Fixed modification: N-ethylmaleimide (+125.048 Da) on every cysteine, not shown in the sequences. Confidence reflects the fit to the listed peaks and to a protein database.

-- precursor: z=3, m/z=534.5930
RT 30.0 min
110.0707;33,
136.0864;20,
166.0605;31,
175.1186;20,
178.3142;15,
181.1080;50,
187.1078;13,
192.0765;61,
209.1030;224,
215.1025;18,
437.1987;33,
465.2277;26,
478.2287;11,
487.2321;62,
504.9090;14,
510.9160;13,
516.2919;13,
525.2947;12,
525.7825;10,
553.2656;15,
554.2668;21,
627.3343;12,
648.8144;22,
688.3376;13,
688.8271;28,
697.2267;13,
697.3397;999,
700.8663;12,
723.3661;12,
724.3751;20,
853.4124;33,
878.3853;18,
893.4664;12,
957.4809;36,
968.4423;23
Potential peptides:
1. AHPYVRPTGADMMR (confidence 0.90)
PTMs: none | Chemical formula: C68H108N22O19S2 | Explained intensity: 76% | Bond coverage: 7 of 13 | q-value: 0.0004 | Observed mass: 1600.757 Da
Identified fragments: {"175.1186": "y(1)", "437.1987": "y(3)", "878.3853": "y(8)", "697.3397": "y(12)²⁺", "465.2277": "y(12)³⁺", "510.9160": "y(13)³⁺", "209.1030": "b(2)", "525.7825": "b(10)²⁺", "648.8144": "b(12)²⁺", "688.3376": "y(12)-H2O²⁺", "688.8271": "y(12)-NH3²⁺", "181.1080": "a(2)", "516.2919": "internal PYVR", "110.0707": "Imm-H"}

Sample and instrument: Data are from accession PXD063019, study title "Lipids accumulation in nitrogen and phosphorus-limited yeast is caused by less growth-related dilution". The study covers Yarrowia lipolytica and Rhodotorula toruloides. Sample conditions: strain: IFO0880; material: cells; method: label-free data-dependent acquisition, Orbitrap Fusion Lumos. Enzymatic digestion was performed using trypsin. The technique used to fragment the peptides was HCD.